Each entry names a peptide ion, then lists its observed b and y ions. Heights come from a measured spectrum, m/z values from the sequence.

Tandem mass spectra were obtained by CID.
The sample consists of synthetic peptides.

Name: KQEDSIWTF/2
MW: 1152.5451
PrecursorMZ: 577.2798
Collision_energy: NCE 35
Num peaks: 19
166.09 98 y_1
251.12 7 b_4++
257.16 38 b_2
267.13 539 y_2
351.18 8 b_6++
386.20 44 b_3
444.22 89 b_7++
453.21 455 y_3
494.74 999 b_8++
501.23 61 b_4
566.30 54 y_4
588.26 66 b_5
653.33 25 y_5
701.35 643 b_6
768.36 26 y_6
887.43 894 b_7
897.40 19 y_7
988.47 545 b_8
1025.46 10 y_8

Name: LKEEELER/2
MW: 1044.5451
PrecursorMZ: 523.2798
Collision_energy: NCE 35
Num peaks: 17
175.12 39 y_1
242.19 144 b_2
273.65 1 y_4++
304.16 26 y_2
315.16 1 b_5++
338.17 1 y_5++
371.23 88 b_3
417.25 66 y_3
466.74 359 y_7++
500.27 33 b_4
546.29 93 y_4
629.31 30 b_5
675.33 231 y_5
742.40 17 b_6
804.37 999 y_6
871.44 69 b_7
932.47 12 y_7

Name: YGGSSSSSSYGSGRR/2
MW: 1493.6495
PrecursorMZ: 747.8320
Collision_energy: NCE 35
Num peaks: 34
221.09 131 b_2
278.11 192 b_3
331.22 59 y_2
365.15 123 b_4
388.24 118 y_3
391.70 59 y_7++
435.21 166 y_8++
452.18 70 b_5
475.27 110 y_4
478.73 263 y_9++
522.25 392 y_10++
532.30 216 y_5
539.21 152 b_6
565.76 389 y_11++
609.28 394 y_12++
626.24 128 b_7
637.79 955 y_13++
666.30 419 y_14++
695.36 576 y_6
713.27 154 b_8
782.39 296 y_7
800.31 133 b_9
869.42 276 y_8
956.45 193 y_9
963.37 31 b_10
1020.39 13 b_11
1043.49 99 y_10
1107.42 22 b_12
1130.52 44 y_11
1164.44 48 b_13
1217.55 9 y_12
1274.57 21 y_13
1320.55 999 b_14
1331.59 14 y_14